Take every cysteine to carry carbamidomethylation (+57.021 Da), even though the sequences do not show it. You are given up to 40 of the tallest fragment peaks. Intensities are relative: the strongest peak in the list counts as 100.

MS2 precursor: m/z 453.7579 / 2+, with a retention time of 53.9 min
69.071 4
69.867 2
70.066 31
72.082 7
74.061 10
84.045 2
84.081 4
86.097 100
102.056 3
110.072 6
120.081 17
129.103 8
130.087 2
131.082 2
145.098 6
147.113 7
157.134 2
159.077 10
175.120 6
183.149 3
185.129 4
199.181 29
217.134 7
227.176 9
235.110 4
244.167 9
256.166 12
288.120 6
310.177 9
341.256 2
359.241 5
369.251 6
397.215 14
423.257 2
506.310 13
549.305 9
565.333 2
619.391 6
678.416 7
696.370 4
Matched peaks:
* 175.120 = y1 +R
* 359.241 = y3 +AL
* 506.310 = y4 +F
* 619.391 = y5 +L
* 159.077 = b2 +TG
* 288.120 = b3 +E
* 74.061 = a1
* 131.082 = a2
* 157.134 = internal AL-CO
* 185.129 = internal AL
* 84.045 = E-H2O immonium
* 86.097 = L/I immonium
* 102.056 = E immonium
* 120.081 = F immonium
Assignment: TGELFALR - 0.90 / IPFTGFPK - 0.05
The evidence is split between these peptides.
PTMs: none | Monoisotopic mass: 905.4971 Da | Precursor error: +4.6 ppm | Matched intensity: 47% | Protein: GM02445p (Dmel\CG11679, Q9VXQ8) | Location: 302-309

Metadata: Origin (species): Drosophila melanogaster. Recorded for this sample: material: flight muscle. Protein cleavage by trypsin. Spectra from Q Exactive HF, fragmentation method HCD.